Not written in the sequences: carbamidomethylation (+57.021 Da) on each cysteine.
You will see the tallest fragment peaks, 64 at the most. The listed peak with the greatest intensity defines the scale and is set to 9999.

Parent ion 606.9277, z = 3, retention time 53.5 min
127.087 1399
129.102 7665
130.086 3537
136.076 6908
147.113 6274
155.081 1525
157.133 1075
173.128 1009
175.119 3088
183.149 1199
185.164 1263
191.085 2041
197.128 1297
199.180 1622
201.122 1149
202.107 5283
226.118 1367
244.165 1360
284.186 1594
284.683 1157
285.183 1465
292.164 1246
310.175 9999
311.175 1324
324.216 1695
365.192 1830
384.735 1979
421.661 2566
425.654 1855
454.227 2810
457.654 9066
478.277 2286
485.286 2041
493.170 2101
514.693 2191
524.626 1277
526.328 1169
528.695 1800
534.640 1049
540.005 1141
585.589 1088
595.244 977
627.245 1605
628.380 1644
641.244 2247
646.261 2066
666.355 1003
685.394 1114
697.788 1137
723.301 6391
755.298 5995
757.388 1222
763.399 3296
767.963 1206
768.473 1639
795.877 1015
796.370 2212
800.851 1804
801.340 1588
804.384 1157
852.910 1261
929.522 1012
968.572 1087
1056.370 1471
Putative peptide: M[Oxidation]APYQGPDAAPGALDYK plus a calcium ion in place of two protons (+37.947 Da), site not determined
Chance of being right: 40%
Runners-up: another sequence or form, probability 60%
Observed mass: 1817.761 Da
Peak identities:
147.11  y_1
310.18  y_2
763.40  y_7
800.85  y_15 2+
1056.37  b_10
129.10  y_1-H2O
130.09  y_1-NH3
292.16  y_2-H2O
155.08  b_2-CH4SO
646.26  b_6-H2O
191.09  a_2
226.12  int. APG
454.23  int. PGALD
136.08  immonium Y

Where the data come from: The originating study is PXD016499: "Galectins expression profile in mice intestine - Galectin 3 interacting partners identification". The sample derives from Mus musculus. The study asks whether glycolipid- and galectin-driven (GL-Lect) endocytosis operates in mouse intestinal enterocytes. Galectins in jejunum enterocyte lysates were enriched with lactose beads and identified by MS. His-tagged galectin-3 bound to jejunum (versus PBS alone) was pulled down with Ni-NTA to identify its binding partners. Experimental condition: strain: C57BL/6; material: jejunum enterocytes. Protease used: trypsin. MS/MS fragmentation: HCD.